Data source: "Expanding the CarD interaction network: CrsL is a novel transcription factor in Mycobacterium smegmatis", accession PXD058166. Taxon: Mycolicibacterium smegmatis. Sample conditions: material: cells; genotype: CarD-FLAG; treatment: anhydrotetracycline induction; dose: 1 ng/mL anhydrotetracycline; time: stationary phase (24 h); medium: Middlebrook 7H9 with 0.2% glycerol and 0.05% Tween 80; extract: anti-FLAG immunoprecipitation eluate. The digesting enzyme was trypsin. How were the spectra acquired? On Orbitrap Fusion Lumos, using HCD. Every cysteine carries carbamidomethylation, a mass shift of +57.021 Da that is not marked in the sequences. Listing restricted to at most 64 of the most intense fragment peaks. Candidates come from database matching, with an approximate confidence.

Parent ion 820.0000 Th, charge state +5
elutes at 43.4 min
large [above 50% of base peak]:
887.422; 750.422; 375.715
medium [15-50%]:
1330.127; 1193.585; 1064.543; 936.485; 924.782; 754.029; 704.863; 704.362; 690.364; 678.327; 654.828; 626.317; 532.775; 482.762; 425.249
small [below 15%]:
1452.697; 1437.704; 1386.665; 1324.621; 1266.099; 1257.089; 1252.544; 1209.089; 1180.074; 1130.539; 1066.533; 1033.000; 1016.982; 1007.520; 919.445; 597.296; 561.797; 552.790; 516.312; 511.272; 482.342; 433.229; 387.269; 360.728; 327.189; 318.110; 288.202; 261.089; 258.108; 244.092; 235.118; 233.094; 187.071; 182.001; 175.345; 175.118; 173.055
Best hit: LRVITHEDGTEGVLSDGDHVEVGDQLMEGAADPHEVLR
Conf.: confident, 99%
Mods: none | Calculated monoisotopic mass: 4094.9604 Da | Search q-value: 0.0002 | Source protein: DNA-directed RNA polymerase subunit beta' (rpoC, A0QS66) | Residues: 1087-1124 | Order not fixed by the main ion series: L1-I4, T5-H6, L14-H19, V20-E21, G23-D24
Peak labels: internal-DG at 173.055, y1 at 175.118, internal-EG at 187.071, internal-ME-CO at 233.094, internal-PH at 235.118, internal-DQ at 244.092, internal-EGA at 258.108, internal-ME at 261.089, y2 at 288.202, internal-MEG at 318.110, y5^2+ at 327.189, b6^2+ at 360.728, y6^2+ at 375.715, y3 at 387.269, b7^2+ at 425.249, y7^2+ at 433.229, b4 at 482.342, b8^2+ at 482.762, b9^2+ at 511.272, y4 at 516.312, y10^2+ at 532.775, b10-H2O^2+ at 552.790, b10^2+ at 561.797, y11^2+ at 597.296, b11^2+ at 626.317, b12^2+ at 654.828, b13^2+ at 704.362, b13^2+ M+1 at 704.863, y6 at 750.422, b21^3+ at 754.029, b26^3+ at 924.782, y8 at 936.485, y9 at 1007.520, y19^2+ at 1033.000, y10 at 1064.543, b21^2+ at 1130.539, b22^2+ at 1180.074, y11 at 1193.585, b24-H2O^2+ at 1257.089, b24^2+ at 1266.099, y12 at 1324.621, b25^2+ at 1330.127, b26^2+ at 1386.665, y13 at 1437.704